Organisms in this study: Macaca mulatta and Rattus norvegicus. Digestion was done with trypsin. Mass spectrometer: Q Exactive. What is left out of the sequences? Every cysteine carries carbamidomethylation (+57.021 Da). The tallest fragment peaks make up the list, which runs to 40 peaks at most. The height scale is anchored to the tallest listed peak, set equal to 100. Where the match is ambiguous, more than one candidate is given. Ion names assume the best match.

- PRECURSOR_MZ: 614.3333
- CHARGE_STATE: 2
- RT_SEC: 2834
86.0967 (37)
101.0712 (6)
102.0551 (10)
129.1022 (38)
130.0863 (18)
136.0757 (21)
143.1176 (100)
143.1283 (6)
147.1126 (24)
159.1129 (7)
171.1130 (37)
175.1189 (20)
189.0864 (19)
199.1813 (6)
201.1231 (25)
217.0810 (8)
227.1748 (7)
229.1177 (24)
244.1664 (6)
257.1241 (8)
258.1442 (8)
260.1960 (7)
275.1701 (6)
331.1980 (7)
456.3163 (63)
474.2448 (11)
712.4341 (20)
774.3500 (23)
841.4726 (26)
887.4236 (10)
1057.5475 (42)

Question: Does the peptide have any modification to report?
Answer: None.

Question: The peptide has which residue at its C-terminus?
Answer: K, lysine.

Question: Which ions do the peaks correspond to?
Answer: Imm-L/I (86.0967), Imm-Q (101.0712), Imm-E (102.0551), y1-H2O+ (129.1022), y1-NH3+ (130.0863), a2+ (143.1176), y1+ (147.1126), b2+ (171.1130), internal SE-CO (189.0864), internal SE (217.0810), internal QQ (257.1241), b3+ (258.1442), y2+ (260.1960), y4+ (456.3163), y6+ (712.4341), y7+ (841.4726), y9+ (1057.5475)

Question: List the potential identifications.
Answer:
1) AVSEEQQPVLK (secure, 99%)

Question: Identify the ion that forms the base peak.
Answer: m/z 143.1176 = a2+; the first 2 residues (AV), charge 1+, minus CO.

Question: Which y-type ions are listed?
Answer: y1, y2, y4, y6, y7 and y9.

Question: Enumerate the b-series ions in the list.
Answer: b2 and b3.